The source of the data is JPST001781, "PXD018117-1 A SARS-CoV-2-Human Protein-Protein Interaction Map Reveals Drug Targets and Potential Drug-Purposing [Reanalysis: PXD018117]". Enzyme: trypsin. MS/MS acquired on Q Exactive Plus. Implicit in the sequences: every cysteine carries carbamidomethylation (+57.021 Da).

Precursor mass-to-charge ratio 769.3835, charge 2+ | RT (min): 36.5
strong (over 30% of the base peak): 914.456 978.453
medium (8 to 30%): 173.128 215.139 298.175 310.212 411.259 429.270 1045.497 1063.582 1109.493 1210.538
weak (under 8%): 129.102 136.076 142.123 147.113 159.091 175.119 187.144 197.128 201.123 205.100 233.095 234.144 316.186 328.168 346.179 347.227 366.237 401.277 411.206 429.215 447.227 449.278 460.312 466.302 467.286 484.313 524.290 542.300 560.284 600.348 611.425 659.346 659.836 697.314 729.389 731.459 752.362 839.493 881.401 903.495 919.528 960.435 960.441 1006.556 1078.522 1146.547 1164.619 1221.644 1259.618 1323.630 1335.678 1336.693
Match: LTLTMPETM(ox)SIER
Confidence: secure, 99%
Formula: C64H112N16O23S2 | Bonds covered: 7 of 12
Peak labels: 173.128 (int. SI-CO); 175.119 (y1); 187.144 (a2); 197.128 (b2-H2O); 201.123 (int. SI); 205.100 (int. TM-CO); 215.139 (b2); 233.095 (int. TM); 298.175 (int. TLT-H2O); 310.212 (b3-H2O); 316.186 (int. TLT); 328.168 (int. LTM-H2O); 346.179 (int. LTM); 401.277 (a4); 411.259 (b4-H2O); 429.270 (b4); 447.227 (int. TLTM); 542.300 (b5-H2O); 752.362 (y6); 881.401 (y7); 914.456 (y8-CH4SO); 960.441 (y8-H2O); 978.453 (y8); 1045.497 (y9-CH4SO); 1109.493 (y9); 1146.547 (y10-CH4SO); 1210.538 (y10); 1323.630 (y11)